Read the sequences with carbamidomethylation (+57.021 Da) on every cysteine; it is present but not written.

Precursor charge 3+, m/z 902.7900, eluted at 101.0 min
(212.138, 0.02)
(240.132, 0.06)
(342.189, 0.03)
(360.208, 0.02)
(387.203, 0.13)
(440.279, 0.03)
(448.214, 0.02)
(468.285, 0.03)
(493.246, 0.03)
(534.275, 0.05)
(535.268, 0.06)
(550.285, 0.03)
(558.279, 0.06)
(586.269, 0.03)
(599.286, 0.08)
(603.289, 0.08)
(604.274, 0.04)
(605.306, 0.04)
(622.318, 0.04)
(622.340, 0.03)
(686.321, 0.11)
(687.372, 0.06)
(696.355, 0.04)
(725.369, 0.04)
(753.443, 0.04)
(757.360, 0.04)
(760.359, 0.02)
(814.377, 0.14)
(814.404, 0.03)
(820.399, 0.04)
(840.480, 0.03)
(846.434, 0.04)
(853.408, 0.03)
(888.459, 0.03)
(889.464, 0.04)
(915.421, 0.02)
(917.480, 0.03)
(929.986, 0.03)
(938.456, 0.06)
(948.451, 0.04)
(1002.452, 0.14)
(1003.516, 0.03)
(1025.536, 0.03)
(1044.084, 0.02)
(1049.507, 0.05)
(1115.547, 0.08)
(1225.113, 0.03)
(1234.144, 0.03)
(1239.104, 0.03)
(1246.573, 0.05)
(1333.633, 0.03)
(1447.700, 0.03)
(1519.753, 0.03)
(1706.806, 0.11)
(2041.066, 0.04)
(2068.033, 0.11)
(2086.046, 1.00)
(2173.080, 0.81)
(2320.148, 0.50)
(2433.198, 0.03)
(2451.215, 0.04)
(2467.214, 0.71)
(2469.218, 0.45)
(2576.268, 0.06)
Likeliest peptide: (-17.03)-QKFFSLSYHSVAEPIQSRCAVLR, probability 60%
Peak identities:
(212.138, 0.02) a2
(240.132, 0.06) b2
(342.189, 0.03) ?
(360.208, 0.02) ?
(387.203, 0.13) b3
(440.279, 0.03) ?
(448.214, 0.02) ?
(468.285, 0.03) ?
(493.246, 0.03) ?
(534.275, 0.05) b4
(535.268, 0.06) ?
(550.285, 0.03) ?
(558.279, 0.06) ?
(586.269, 0.03) ?
(599.286, 0.08) ?
(603.289, 0.08) b5-H2O
(604.274, 0.04) b5-NH3
(605.306, 0.04) ?
(622.318, 0.04) ?
(622.340, 0.03) ?
(686.321, 0.11) ?
(687.372, 0.06) ?
(696.355, 0.04) ?
(725.369, 0.04) ?
(753.443, 0.04) ?
(757.360, 0.04) ?
(760.359, 0.02) ?
(814.377, 0.14) ?
(814.404, 0.03) ?
(820.399, 0.04) ?
(840.480, 0.03) ?
(846.434, 0.04) ?
(853.408, 0.03) ?
(888.459, 0.03) ?
(889.464, 0.04) ?
(915.421, 0.02) ?
(917.480, 0.03) ?
(929.986, 0.03) ?
(938.456, 0.06) ?
(948.451, 0.04) ?
(1002.452, 0.14) ?
(1003.516, 0.03) ?
(1025.536, 0.03) ?
(1044.084, 0.02) ?
(1049.507, 0.05) ?
(1115.547, 0.08) ?
(1225.113, 0.03) y21-H2O++
(1234.144, 0.03) y21++
(1239.104, 0.03) ?
(1246.573, 0.05) ?
(1333.633, 0.03) ?
(1447.700, 0.03) ?
(1519.753, 0.03) ?
(1706.806, 0.11) ?
(2041.066, 0.04) ?
(2068.033, 0.11) ?
(2086.046, 1.00) y18
(2173.080, 0.81) y19
(2320.148, 0.50) b20
(2433.198, 0.03) ?
(2451.215, 0.04) ?
(2467.214, 0.71) y21
(2469.218, 0.45) ?
(2576.268, 0.06) ?
Further peaks fit a co-eluting peptide: EAATNVFLAPVSVTAALTQLAMGGSER/3 at m/z 902.13, with 448.214 -> y4 | 820.399 -> y8 | 846.434 -> b8 | 948.451 -> y9 | 1049.507 -> y10

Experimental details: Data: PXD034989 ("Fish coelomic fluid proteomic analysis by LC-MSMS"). The protease used was trypsin. MS instrument: timsTOF Pro.